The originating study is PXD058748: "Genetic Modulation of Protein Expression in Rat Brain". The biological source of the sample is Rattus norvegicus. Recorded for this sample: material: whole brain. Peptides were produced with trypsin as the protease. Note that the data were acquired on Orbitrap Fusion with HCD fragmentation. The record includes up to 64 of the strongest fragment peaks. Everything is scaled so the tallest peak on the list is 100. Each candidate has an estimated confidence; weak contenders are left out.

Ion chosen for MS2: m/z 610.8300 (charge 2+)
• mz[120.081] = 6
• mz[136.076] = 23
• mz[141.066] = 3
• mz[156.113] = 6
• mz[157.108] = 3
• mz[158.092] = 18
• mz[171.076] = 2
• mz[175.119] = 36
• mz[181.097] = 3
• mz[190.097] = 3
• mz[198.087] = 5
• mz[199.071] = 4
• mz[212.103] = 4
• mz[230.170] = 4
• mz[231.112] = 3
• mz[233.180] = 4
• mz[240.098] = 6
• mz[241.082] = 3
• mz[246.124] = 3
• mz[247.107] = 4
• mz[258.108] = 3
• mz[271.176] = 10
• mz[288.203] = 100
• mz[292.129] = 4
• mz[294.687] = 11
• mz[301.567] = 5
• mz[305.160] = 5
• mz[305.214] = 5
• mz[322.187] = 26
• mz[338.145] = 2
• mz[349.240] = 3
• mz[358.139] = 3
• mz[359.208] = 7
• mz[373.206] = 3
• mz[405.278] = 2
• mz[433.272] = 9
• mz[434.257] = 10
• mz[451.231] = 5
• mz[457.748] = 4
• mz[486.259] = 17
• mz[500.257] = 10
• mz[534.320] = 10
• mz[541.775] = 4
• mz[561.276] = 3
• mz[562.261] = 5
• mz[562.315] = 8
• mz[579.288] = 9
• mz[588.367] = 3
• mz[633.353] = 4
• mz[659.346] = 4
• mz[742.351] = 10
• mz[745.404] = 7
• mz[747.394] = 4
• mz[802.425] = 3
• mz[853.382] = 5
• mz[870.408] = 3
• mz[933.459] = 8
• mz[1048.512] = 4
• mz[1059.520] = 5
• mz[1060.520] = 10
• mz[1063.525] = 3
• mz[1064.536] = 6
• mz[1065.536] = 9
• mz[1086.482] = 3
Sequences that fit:
1. [+304.2071]-QEANADLR (0.98)
Mods: a TMTpro tag on the N-terminus
Molecular formula: C44[13C]7H86N14[15N]2O18
Precursor error: -2.2 ppm
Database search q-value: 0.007
Source protein: Nectin cell adhesion molecule 2 (Nectin2, Q5FVC5)
Position in protein: 105-112
Organism: Rattus norvegicus
Precursor neutral mass: 1219.645 Da
Order not fixed by the main ion series: A5-D6
Peaks accounted for: 157.108 (y1-H2O); 158.092 (y1-NH3); 175.119 (y1); 271.176 (y2-NH3); 288.203 (y2); 305.214 (whole tag); 405.278 (a1); 433.272 (b1); 534.320 (a2); 562.315 (b2); 633.353 (b3); 659.346 (y6); 747.394 (b4); 933.459 (b6)